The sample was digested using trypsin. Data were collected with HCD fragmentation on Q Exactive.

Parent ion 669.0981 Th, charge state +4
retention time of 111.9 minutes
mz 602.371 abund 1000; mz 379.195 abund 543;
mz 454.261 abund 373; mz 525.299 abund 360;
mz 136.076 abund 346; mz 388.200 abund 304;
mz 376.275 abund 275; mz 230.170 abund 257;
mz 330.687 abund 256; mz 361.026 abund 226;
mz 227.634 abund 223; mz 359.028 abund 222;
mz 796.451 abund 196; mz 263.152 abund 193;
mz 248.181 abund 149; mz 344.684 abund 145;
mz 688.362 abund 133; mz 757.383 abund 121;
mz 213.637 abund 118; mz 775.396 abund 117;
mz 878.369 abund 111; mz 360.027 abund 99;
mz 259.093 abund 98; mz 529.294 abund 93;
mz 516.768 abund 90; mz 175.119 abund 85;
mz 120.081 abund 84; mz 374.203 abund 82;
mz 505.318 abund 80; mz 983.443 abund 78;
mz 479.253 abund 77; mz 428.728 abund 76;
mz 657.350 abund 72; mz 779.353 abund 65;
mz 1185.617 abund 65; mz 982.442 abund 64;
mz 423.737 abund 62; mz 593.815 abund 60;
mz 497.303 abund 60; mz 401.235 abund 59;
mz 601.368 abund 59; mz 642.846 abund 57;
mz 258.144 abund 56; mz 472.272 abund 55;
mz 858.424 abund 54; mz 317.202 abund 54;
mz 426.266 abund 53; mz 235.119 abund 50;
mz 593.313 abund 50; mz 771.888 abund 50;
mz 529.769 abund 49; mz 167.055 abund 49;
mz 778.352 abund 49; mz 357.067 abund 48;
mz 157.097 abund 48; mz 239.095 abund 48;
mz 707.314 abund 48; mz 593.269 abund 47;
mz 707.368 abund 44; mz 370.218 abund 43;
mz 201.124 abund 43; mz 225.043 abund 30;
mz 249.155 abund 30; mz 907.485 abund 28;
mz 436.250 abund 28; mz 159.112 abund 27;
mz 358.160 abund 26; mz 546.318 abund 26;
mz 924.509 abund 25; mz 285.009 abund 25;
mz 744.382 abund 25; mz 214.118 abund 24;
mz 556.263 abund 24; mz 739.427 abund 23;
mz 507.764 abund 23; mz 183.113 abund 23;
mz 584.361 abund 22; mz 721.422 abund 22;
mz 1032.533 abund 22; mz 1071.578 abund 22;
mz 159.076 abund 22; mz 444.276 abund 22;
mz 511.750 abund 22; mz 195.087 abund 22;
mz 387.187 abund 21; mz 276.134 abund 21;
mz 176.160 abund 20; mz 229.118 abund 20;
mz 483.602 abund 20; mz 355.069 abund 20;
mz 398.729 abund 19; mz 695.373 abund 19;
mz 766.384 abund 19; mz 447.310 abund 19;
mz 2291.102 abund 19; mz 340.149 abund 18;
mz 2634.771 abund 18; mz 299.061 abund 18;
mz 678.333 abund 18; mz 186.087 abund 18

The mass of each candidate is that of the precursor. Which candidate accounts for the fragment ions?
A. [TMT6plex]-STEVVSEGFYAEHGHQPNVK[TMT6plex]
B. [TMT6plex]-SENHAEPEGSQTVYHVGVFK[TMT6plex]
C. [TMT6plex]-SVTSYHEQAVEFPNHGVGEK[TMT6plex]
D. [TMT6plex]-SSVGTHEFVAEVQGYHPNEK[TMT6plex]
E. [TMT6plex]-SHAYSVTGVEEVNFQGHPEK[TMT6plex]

E. Matched b and y ions by option: 2 for A, 2 for B, 3 for C, 4 for D and 25 for E.

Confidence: very strong, 99%
Ions assigned: 120.081 is imm(F); 136.076 is imm(Y); 157.097 is int(GV); 159.076 is int(TG); 183.113 is int(VT-H2O); 186.087 is int(QG); 195.087 is int(GH); 201.124 is int(VT); 214.118 is int(VN); 227.634 is b2²⁺; 229.118 is int(VE); 230.170 is cleaved tag; 235.119 is int(HP); 258.144 is int(VTG); 259.093 is int(EE); 263.152 is b3²⁺; 276.134 is int(FQ); 317.202 is b1; 340.149 is int(VEE-H2O); 344.684 is b4²⁺; 358.160 is int(VEE); 370.218 is y4²⁺; 376.275 is y1; 379.195 is b5-H2O²⁺; 387.187 is int(TGVE); 388.200 is b5²⁺; 398.729 is y5²⁺; 426.266 is a2; 428.728 is b6-H2O²⁺; 436.250 is b2-H2O; 454.261 is b2; 479.253 is b7-H2O²⁺; 497.303 is a3; 505.318 is y2; 507.764 is b8-H2O²⁺; 516.768 is b8²⁺; 525.299 is b3; 584.361 is y3-H2O; 593.313 is y8²⁺; 593.815 is y8²⁺+i; 602.371 is y3; 642.846 is y9²⁺; 688.362 is b4; 707.368 is y10²⁺; 721.422 is y4-H2O; 739.427 is y4; 757.383 is b5-H2O; 771.888 is y11²⁺; 775.396 is b5; 796.451 is y5; 907.485 is y6-NH3; 924.509 is y6; 1032.533 is b8; 1071.578 is y7; 1185.617 is y8
Likely interfering peptide: [TMT6plex]-GNAGQSNYGFANSAMER, 3+, precursor 668.31. Ions: 175.119 is y1; 401.235 is b2; 472.272 is b3; 529.294 is b4; 593.269 is y5; 657.350 is b5; 707.314 is y6; 744.382 is b6; 778.352 is y7; 858.424 is b7; 982.442 is y9